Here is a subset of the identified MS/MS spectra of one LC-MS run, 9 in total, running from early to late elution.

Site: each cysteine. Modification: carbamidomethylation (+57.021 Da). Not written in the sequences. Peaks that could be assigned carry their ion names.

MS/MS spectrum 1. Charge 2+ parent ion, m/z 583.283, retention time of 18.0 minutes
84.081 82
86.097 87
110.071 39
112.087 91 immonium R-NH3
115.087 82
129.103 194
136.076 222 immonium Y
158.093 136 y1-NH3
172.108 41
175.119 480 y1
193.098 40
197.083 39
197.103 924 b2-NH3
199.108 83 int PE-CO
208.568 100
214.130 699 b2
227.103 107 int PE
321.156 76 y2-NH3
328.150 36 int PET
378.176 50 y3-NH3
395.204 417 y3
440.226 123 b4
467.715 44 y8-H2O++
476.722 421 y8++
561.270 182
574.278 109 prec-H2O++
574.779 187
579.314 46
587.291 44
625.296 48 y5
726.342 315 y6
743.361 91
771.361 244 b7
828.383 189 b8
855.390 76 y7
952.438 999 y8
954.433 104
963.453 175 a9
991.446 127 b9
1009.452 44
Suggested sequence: GRPETTEGYR
Reliability: 99%
Mods: none; Calculated monoisotopic mass: 1164.5523 Da; Intensity explained: 82%

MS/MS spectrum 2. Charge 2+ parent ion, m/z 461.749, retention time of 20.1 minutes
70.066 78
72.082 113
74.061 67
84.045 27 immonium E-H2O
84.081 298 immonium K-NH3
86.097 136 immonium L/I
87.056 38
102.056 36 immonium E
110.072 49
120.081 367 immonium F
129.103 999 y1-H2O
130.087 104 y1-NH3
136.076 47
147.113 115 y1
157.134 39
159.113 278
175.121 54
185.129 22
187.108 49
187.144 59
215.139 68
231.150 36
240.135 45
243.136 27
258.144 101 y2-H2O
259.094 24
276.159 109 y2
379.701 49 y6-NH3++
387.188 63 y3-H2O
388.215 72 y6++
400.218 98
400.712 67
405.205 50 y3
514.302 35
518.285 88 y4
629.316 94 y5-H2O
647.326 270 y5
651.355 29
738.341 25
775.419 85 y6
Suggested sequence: FKELEEK
Reliability: 99%
Mods: none; Calculated monoisotopic mass: 921.4807 Da; Intensity explained: 69%

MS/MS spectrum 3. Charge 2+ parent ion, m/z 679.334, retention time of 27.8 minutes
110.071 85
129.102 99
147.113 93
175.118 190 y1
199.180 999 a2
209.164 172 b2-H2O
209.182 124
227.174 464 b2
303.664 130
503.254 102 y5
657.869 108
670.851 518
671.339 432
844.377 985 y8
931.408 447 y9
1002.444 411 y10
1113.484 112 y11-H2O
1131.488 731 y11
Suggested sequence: LIEASPEDEAGAR
Reliability: 99%
Mods: none; Calculated monoisotopic mass: 1356.6521 Da; Intensity explained: 74%

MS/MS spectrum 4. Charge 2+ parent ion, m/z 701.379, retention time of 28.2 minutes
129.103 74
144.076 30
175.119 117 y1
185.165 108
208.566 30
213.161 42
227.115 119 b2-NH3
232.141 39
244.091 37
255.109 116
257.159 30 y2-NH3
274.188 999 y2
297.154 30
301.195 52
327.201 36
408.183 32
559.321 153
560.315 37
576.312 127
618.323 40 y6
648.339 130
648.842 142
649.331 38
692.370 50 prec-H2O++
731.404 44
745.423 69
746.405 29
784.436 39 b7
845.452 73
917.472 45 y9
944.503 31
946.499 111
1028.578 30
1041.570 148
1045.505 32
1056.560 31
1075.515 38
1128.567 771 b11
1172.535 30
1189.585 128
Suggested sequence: SRIQGLEASADVR
Reliability: 90%
Mods: none; Calculated monoisotopic mass: 1400.7372 Da; Intensity explained: 52%

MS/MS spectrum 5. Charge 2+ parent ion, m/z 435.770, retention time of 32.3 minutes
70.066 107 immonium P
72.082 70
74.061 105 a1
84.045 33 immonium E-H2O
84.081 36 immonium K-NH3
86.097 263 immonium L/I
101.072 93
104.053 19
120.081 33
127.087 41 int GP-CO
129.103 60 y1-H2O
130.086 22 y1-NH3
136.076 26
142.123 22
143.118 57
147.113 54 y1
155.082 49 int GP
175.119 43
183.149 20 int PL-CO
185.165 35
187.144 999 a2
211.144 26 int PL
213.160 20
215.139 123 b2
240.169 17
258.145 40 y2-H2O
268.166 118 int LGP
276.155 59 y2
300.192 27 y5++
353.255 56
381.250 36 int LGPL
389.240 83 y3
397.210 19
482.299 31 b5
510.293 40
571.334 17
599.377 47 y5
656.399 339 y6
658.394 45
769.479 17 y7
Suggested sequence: TLGPLLEK
Reliability: 99%
Mods: none; Calculated monoisotopic mass: 869.5222 Da; Intensity explained: 82%

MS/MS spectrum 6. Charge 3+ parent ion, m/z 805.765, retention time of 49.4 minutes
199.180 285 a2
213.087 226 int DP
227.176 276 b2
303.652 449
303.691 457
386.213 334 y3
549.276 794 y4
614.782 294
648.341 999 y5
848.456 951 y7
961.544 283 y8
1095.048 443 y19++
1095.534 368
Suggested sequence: LLPGYRIDDPDAQLSLVYPNR
Reliability: 90%
Mods: none; Calculated monoisotopic mass: 2414.2594 Da; Intensity explained: 75%

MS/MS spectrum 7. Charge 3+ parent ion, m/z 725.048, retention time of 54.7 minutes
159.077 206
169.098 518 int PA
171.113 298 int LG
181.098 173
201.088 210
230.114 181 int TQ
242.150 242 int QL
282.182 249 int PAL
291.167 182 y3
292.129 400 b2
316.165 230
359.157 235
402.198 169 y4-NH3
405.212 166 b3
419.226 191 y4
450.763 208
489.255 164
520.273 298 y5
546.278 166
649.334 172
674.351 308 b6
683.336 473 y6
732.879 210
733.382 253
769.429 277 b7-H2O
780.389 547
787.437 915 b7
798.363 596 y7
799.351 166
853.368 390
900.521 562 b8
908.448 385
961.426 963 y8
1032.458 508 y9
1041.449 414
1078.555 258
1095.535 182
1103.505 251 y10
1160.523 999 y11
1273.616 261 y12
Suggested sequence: YQLTPALILGAAYDYTQGSK
Reliability: 99%
Mods: none; Calculated monoisotopic mass: 2172.1103 Da; Intensity explained: 66%

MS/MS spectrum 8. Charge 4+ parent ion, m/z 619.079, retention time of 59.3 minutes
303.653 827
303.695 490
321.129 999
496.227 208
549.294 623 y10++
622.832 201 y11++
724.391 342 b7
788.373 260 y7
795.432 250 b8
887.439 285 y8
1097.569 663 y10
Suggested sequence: KPEGLQAAFTSVFPIVSHNGFAR
Reliability: 90%
Mods: none; Calculated monoisotopic mass: 2472.2914 Da; Intensity explained: 51%

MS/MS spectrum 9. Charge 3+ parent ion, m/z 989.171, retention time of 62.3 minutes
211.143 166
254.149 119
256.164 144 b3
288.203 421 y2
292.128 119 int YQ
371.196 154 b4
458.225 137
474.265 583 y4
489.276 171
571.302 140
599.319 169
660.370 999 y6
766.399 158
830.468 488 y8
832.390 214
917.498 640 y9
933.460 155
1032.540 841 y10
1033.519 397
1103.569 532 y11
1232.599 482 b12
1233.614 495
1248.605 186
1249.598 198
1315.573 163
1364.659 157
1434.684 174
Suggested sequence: AALDAIAYQSLDVLAAM[Oxidation]EADSGISVGELR
Reliability: 90%
Mods: oxidation on M17; Calculated monoisotopic mass: 2964.4750 Da; Intensity explained: 63%

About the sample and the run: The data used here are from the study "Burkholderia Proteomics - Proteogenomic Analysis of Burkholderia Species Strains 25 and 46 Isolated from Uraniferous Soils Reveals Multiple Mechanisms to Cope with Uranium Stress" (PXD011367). The biological source of the sample is Burkholderia sp. H5.7(2011). Experimental condition: strain: SRS-46; genome: SAMN08567954; material: cells; treatment: untreated (no uranium); dose: 0 µM uranium; time: 1 day; medium: 4 M medium with 0.04% yeast extract. Proteolysis was carried out with trypsin. Mass spectrometer: Q Exactive.